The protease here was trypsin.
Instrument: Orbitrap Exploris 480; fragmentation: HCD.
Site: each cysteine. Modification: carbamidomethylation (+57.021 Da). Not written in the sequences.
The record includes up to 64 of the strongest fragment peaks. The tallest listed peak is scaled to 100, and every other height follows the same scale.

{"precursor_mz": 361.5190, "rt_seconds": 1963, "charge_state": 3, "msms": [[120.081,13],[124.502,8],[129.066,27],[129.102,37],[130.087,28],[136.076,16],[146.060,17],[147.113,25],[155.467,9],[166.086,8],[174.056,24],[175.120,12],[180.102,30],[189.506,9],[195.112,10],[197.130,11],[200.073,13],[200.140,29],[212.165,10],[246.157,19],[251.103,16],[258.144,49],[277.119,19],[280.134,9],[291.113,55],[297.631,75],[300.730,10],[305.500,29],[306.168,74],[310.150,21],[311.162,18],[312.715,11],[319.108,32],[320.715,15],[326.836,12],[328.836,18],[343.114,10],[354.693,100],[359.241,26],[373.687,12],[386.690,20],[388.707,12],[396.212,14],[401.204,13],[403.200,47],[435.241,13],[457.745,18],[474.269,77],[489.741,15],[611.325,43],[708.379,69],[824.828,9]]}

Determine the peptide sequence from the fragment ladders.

The precursor, m/z 361.5190 with charge state 3+, has neutral mass 1081.535 Da.

y fragments, read from the C-terminus, starting with one water and one proton (19.018):
y1 175.120: +156.102 = R
y2 246.157: +71.037 = A
y3 359.241: +113.084 = L/I
y4 474.269: +115.028 = D
y5 611.325: +137.056 = H
y6 708.379: +97.054 = P
Intact peptide (MH+) less the final y ion: 374.16 = an unassigned stretch

Reading, N- to C-terminus: [374.16 Da]PHDLAR (unresolved stretches are given as masses). L is written for L/I.

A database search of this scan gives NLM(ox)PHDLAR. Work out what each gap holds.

374.16 = NLM(ox) (calculated 374.162)
The peptide's calculated mass is 1081.534 Da.

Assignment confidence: 99%
Fragment assignments:
y1	175.120
a2	200.140
y2	246.157
y5(2+)	306.168
y6(2+)	354.693
y3	359.241
y4	474.269
y5	611.325
y6	708.379